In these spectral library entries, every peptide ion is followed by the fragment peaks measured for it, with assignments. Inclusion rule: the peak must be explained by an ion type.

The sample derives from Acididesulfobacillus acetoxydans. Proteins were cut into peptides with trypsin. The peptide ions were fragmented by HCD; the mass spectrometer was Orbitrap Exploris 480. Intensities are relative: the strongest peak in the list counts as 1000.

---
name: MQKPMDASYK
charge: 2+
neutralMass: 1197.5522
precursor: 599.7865
moz: [104.0534, 129.1029, 130.0872, 136.0766, 147.1136, 243.0820, 260.1076, 310.1786, 344.1288, 397.2087, 415.1657, 461.7231, 468.2485, 470.2354, 502.1992, 525.7500, 590.7788, 591.2722, 714.3157, 793.3538, 811.3696, 921.4485, 939.4661, 1067.5159]
intensity: [304, 731, 59, 65, 121, 92, 297, 63, 43, 41, 37, 39, 117, 127, 35, 59, 68, 107, 49, 75, 1000, 37, 340, 44]
annotation: ["M immonium", "y1-H2O", "y1-NH3", "Y immonium", "y1", "b2-NH3", "b2", "y2", "int PMD", "y3", "int PMDA", "y8-NH3²⁺", "y4", "y8²⁺", "int PMDAS", "y9-NH3²⁺", "parent-H2O²⁺", "parent-NH3²⁺", "y6", "y7-H2O", "y7", "y8-H2O", "y8", "y9"]
Estimated confidence: 99%

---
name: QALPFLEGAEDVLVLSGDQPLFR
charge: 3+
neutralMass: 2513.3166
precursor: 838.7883
moz: [101.0717, 120.0819, 173.1297, 175.1197, 200.1046, 201.1243, 213.1605, 258.1446, 313.1888, 358.2171, 373.1371, 532.3269, 660.3915, 670.3947, 775.4113, 799.4376, 832.4360, 919.4641, 927.5015, 1032.5552, 1131.6173, 1171.5692, 1244.6926, 1252.6201, 1270.6440]
intensity: [89, 101, 192, 113, 123, 77, 93, 78, 363, 73, 92, 445, 448, 134, 209, 215, 579, 1000, 121, 680, 416, 484, 154, 104, 269]
annotation: ["a1", "F immonium", "int LS-CO", "y1", "b2", "int LS", "int VL", "int LSG", "b3", "int LPF", "int GAED", "y4", "y5", "b6", "y6", "b7", "y7", "y8", "b9", "y9", "y10", "b11", "y11", "b12-H2O", "b12"]
Estimated confidence: 98%

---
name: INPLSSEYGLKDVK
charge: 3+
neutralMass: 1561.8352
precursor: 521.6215
moz: [129.1030, 130.0866, 136.0771, 147.1143, 200.1413, 211.1096, 228.1346, 246.1824, 445.9120, 563.2961, 619.8302, 668.3646, 822.4771, 951.5258, 1038.5487, 1125.5859]
intensity: [757, 157, 369, 395, 154, 209, 630, 626, 413, 488, 167, 1000, 139, 134, 158, 568]
annotation: ["y1-H2O", "y1-NH3", "Y immonium", "y1", "a2", "b2-NH3", "b2", "y2", "y12³⁺", "y10²⁺", "y11²⁺", "y12²⁺", "y7", "y8", "y9", "y10"]
Estimated confidence: 99%

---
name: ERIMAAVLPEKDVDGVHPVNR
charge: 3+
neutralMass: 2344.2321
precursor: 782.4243
moz: [175.1194, 227.1043, 311.6765, 355.2001, 389.7236, 470.2260, 485.2861, 496.7694, 569.2959, 618.3307, 622.3432, 672.3513, 677.3687, 684.3195, 726.8953, 727.3932, 731.3799, 739.4109, 771.4194, 776.4241, 776.7504, 778.4327, 787.9276, 856.5125, 884.5068, 930.9855, 992.5284, 1107.5635, 1110.5985, 1235.6510, 1461.7493, 1567.8221]
intensity: [95, 137, 100, 185, 128, 74, 858, 99, 75, 142, 432, 231, 357, 141, 100, 137, 436, 112, 673, 251, 496, 517, 106, 192, 1000, 267, 183, 347, 165, 112, 226, 74]
annotation: ["y1", "int PE", "y5²⁺", "int PEK", "y7²⁺", "int PEKD", "y4", "y9²⁺", "int PEKDV", "y11²⁺", "y5", "b6", "b12²⁺", "int PEKDVD", "b13²⁺", "b13²⁺ iso1", "y13²⁺", "y20³⁺", "b7", "parent-H2O³⁺", "parent-NH3³⁺", "y7", "y14²⁺", "a8", "b8", "b17²⁺", "y9", "y10", "b10", "y11", "y13", "b14"]
Estimated confidence: 99%